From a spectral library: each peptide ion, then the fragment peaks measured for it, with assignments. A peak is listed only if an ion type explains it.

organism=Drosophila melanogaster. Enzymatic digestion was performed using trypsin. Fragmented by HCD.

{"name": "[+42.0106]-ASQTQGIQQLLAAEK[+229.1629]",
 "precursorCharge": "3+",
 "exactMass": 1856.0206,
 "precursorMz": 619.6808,
 "msms": [[230.170, 100, "tag ion"], [376.275, 89, "y1"], [647.393, 84, "y4"], [576.355, 75, "y3"], [505.318, 65, "y2"], [101.071, 51, "Imm-Q"], [760.476, 33, "y5"], [114.055, 30, "b1"], [287.135, 29, "internal TQG"], [299.171, 28, "internal QGI"], [201.087, 23, "b2"], [615.273, 23, "b6"], [299.135, 22, "internal SQT-H2O"], [311.135, 21, "b3-H2O"], [183.077, 19, "b2-H2O"], [597.263, 18, "b6-H2O"], [430.193, 17, "b4"], [412.182, 15, "b4-H2O"], [370.208, 13, "internal IQQ"], [317.146, 13, "internal SQT"], [487.308, 12, "y2-H2O"], [372.224, 10, "y5-NH3 2+"], [102.055, 9, "Imm-E"], [427.230, 9, "internal QGIQ"], [173.092, 8, "a2"], [710.347, 8, "b7-H2O"]]}
Posterior probability: 99%

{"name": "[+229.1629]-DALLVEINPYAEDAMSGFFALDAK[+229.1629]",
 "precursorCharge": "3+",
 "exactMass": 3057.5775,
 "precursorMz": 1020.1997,
 "msms": [[870.515, 100, "b6"], [642.405, 98, "b4"], [230.171, 97, "tag ion"], [447.314, 64, "y2"], [136.076, 59, "Imm-Y"], [120.081, 54, "Imm-F"], [1097.640, 52, "b8"], [562.342, 44, "y3"], [741.473, 43, "b5"], [529.321, 39, "b3"], [983.598, 39, "b7"], [746.463, 35, "y5"], [376.277, 31, "y1"], [893.532, 27, "y6"], [416.235, 26, "b2"], [675.425, 26, "y4"], [352.164, 21, "internal GFF"], [332.160, 21, "internal PYA"], [576.233, 20, "internal PYAED"]]}
Posterior probability: 99%